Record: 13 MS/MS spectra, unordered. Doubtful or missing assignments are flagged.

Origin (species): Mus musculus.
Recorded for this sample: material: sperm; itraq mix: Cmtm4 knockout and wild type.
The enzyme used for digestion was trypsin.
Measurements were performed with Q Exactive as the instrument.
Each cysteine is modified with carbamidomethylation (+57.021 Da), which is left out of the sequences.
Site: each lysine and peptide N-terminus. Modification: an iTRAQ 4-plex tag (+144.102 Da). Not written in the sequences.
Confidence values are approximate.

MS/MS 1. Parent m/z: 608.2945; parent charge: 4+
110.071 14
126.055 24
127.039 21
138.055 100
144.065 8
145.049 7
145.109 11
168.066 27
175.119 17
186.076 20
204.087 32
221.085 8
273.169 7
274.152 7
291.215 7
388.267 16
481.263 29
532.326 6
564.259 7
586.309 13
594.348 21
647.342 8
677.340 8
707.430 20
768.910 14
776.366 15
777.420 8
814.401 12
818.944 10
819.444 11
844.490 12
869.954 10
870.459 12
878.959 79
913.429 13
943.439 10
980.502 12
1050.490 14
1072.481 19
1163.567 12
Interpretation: QAHILHHHFNR with an N-glycan of about 876 Da, composition not settled
Chance of being right: 0.90
Other possibilities: none close
Observed mass: 2429.149 Da
Annotated peaks:
mz,ion
175.119,y1 +R
273.169,b1 +Q
481.263,b3 +AH
594.348,b4 +I
707.430,b5 +L
844.490,b6 +H
138.055,oxonium HexNAc fragment
144.065,oxonium HexNAc fragment
168.066,oxonium HexNAc-2H2O
186.076,oxonium HexNAc-H2O
204.087,oxonium HexNAc
586.309,Y1(3+)
777.420,Y0(2+)
878.959,Y1(2+)
980.502,Y2(2+)
110.071,H immonium
145.109,intact tag

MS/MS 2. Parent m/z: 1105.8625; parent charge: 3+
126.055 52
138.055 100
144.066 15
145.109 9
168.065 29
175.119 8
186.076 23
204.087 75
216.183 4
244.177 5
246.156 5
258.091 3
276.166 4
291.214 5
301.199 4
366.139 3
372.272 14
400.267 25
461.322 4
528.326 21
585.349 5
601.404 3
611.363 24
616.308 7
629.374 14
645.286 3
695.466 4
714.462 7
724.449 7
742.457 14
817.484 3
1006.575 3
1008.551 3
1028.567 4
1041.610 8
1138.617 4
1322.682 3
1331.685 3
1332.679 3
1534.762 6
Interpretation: no confident match
Observed mass: 3314.566 Da

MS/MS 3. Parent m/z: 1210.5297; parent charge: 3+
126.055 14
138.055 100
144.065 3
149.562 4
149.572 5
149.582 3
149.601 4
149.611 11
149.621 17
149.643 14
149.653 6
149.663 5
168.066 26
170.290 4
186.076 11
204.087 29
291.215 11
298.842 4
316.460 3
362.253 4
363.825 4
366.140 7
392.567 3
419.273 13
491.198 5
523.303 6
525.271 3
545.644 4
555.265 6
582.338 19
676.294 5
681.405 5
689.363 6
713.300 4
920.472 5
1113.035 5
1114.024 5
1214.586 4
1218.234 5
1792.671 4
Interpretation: DGTHCLQCNNSLVYGAK carrying about 1404 Da of N-glycan of unsettled composition, taking the precursor as the M+1 isotope peak
Chance of being right: 0.90
Other possibilities: none close
Observed mass: 3628.567 Da
Annotated peaks:
mz,ion
291.215,y1 +K
362.253,y2 +A
419.273,y3 +G
582.338,y4 +Y
681.405,y5 +V
555.265,b4
138.055,oxonium HexNAc fragment
144.065,oxonium HexNAc fragment
168.066,oxonium HexNAc-2H2O
186.076,oxonium HexNAc-H2O
204.087,oxonium HexNAc
366.140,oxonium HexHexNAc
1113.035,Y0(2+)
1214.586,Y1(2+)

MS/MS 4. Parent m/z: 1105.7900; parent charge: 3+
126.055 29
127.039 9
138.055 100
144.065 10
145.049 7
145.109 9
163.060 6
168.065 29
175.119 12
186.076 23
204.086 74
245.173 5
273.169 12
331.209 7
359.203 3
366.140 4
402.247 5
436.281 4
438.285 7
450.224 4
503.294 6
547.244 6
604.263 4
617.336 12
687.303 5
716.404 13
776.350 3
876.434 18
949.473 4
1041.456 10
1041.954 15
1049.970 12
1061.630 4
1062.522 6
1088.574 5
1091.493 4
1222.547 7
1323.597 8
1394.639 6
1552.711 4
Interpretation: unassigned
Observed mass: 3314.348 Da

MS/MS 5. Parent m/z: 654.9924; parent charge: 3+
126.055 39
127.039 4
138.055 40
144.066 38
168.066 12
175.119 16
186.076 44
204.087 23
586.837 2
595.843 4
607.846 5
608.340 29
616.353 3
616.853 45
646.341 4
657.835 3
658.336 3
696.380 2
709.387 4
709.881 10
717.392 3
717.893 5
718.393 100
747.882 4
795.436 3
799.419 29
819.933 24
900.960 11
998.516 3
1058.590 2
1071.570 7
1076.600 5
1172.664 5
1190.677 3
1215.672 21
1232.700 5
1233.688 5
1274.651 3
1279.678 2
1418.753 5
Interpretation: unassigned
Observed mass: 1961.955 Da

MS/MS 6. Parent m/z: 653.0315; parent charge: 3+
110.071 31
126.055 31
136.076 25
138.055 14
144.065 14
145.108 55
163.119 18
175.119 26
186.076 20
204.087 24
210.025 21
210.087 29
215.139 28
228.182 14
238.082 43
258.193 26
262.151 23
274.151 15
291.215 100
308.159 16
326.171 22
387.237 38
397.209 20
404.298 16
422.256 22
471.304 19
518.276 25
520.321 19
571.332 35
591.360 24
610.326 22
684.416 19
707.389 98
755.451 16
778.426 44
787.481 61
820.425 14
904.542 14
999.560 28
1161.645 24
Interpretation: none found
Observed mass: 1956.073 Da

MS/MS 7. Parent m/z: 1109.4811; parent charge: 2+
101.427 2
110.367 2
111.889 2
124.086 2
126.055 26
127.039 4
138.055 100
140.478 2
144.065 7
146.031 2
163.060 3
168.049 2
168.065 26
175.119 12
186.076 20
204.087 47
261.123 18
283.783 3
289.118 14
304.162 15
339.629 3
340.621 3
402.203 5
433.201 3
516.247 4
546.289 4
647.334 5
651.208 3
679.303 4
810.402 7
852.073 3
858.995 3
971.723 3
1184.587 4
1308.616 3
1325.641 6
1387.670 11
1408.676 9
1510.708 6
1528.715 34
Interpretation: DSFN[Glycan:HexNAc2Hex3]ATLEER
Chance of being right: 0.90
Other possibilities: none close
Observed mass: 2216.948 Da; Residues the ladder does not order: D1-A5
Annotated peaks:
mz,ion
175.119,y1 +R
304.162,y2 +E
433.201,y3 +E
546.289,y4 +L
647.334,y5 +T
138.055,oxonium HexNAc fragment
144.065,oxonium HexNAc fragment
168.065,oxonium HexNAc-2H2O
186.076,oxonium HexNAc-H2O
204.087,oxonium HexNAc
1325.641,Y0
1528.715,Y1

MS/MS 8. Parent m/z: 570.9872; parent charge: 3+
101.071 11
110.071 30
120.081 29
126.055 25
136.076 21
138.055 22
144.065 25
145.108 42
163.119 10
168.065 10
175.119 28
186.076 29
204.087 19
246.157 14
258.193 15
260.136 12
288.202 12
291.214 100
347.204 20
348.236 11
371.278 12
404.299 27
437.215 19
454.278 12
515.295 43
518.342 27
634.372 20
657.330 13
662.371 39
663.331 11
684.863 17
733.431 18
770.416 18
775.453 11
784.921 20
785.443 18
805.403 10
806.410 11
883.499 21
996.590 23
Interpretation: no reliable match
Observed mass: 1709.940 Da

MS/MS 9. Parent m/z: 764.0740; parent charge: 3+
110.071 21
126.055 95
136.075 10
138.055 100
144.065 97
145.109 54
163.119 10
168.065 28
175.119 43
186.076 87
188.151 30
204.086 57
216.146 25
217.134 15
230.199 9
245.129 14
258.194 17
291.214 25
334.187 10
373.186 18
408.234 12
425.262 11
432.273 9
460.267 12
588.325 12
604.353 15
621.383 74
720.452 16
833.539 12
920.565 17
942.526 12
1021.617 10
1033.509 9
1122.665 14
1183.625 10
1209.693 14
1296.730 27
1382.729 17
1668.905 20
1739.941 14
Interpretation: APFQSSTTSLVPVHLR, carrying O-linked sugar of composition HexNAc2 (+406.159 Da) at an undetermined site
Chance of being right: 0.90
Other possibilities: none close
Observed mass: 2289.200 Da
Annotated peaks:
mz,ion
175.119,y1 +R
425.262,y3 +HL
621.383,y5 +PV
720.452,y6 +V
833.539,y7 +L
920.565,y8 +S
1021.617,y9 +T
1122.665,y10 +T
1209.693,y11 +S
1296.730,y12 +S
1668.905,y15 +PFQ
216.146,b1 +A
460.267,b3 +PF
588.325,b4 +Q
408.234,y3-NH3
604.353,y5-NH3
1033.509,b9-H2O
188.151,a1
432.273,a3
138.055,oxonium HexNAc fragment
144.065,oxonium HexNAc fragment
168.065,oxonium HexNAc-2H2O
186.076,oxonium HexNAc-H2O
204.086,oxonium HexNAc
942.526,Y0(2+)
217.134,int. PF-CO
245.129,int. PF
334.187,int. PVH
373.186,int. PFQ
110.071,H immonium
145.109,intact tag

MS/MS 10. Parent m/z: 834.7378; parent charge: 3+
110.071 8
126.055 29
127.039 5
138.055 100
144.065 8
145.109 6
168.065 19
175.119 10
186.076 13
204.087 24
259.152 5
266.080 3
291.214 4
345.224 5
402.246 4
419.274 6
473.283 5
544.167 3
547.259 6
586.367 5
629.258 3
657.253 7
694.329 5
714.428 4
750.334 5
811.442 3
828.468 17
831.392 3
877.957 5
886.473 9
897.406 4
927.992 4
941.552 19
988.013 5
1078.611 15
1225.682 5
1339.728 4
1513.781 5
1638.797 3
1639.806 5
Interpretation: N[Glycan:HexNAc2Hex2]SSNFHLNQLQGLR
Chance of being right: 0.90
Other possibilities: none close
Species: Mus musculus; Observed mass: 2501.192 Da; Residues the ladder does not order: G12-L13
Annotated peaks:
mz,ion
175.119,y1 +R
345.224,y3 +GL
473.283,y4 +Q
586.367,y5 +L
714.428,y6 +Q
828.468,y7 +N
941.552,y8 +L
1078.611,y9 +H
1225.682,y10 +F
1339.728,y11 +N
1513.781,y13 +SS
259.152,b1 +N
547.259,b4 +SSN
694.329,b5 +F
831.392,b6 +H
811.442,y7-NH3
138.055,oxonium HexNAc fragment
144.065,oxonium HexNAc fragment
168.065,oxonium HexNAc-2H2O
186.076,oxonium HexNAc-H2O
204.087,oxonium HexNAc
886.473,Y0(2+)
988.013,Y1(2+)
110.071,H immonium
145.109,intact tag

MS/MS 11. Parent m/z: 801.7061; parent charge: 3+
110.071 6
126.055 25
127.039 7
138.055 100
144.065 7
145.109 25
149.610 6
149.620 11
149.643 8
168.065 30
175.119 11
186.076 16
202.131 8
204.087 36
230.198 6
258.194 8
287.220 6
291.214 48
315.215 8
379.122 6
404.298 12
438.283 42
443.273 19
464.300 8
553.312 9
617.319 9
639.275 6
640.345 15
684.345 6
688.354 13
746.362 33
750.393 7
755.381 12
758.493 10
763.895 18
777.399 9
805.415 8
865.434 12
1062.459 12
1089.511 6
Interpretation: LSFGSNHSDFK with an N-glycan of about 876 Da, composition not settled
Chance of being right: 0.90
Other possibilities: none close
Observed mass: 2402.096 Da
Annotated peaks:
mz,ion
291.214,y1 +K
438.283,y2 +F
553.312,y3 +D
640.345,y4 +S
777.399,y5 +H
258.194,b1 +L
750.393,b6
1089.511,b9 +HSD
230.198,a1
464.300,a3
138.055,oxonium HexNAc fragment
144.065,oxonium HexNAc fragment
168.065,oxonium HexNAc-2H2O
186.076,oxonium HexNAc-H2O
204.087,oxonium HexNAc
763.895,Y0(2+)
865.434,Y1(2+)
110.071,H immonium
145.109,intact tag

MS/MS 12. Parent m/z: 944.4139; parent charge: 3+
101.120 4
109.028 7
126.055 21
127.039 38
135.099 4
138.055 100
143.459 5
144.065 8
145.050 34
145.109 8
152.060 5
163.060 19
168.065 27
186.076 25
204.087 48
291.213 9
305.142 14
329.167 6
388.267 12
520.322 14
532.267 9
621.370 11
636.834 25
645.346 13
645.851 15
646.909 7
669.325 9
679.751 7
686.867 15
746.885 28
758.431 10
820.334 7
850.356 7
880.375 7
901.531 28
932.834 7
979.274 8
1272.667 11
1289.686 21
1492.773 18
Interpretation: CLN[Glycan:HexNAc2Hex7]HTTQK picked at isotope +1
Chance of being right: 0.90
Other possibilities: none close
Species: Mus musculus; Observed mass: 2830.220 Da (M+1 peak); Residues the ladder does not order: L2-N3, T6-Q7
Annotated peaks:
mz,ion
291.213,y1 +K
520.322,y3 +TQ
621.370,y4 +T
758.431,y5 +H
305.142,b1 +C
532.267,b3 +LN
669.325,b4 +H
138.055,oxonium HexNAc fragment
144.065,oxonium HexNAc fragment
168.065,oxonium HexNAc-2H2O
186.076,oxonium HexNAc-H2O
204.087,oxonium HexNAc
645.346,Y0(2+)
746.885,Y1(2+)
1289.686,Y0
1492.773,Y1
145.109,intact tag
645.851,Y0(2+) isotope

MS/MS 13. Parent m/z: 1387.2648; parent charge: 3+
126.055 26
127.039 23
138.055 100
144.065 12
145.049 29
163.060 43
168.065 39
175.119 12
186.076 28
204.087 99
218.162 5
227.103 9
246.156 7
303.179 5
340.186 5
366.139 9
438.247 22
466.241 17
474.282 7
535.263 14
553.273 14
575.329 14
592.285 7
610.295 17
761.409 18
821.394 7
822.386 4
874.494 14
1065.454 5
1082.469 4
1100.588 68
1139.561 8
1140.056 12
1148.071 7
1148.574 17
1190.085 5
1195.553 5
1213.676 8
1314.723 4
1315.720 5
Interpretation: unidentified
Observed mass: 4158.773 Da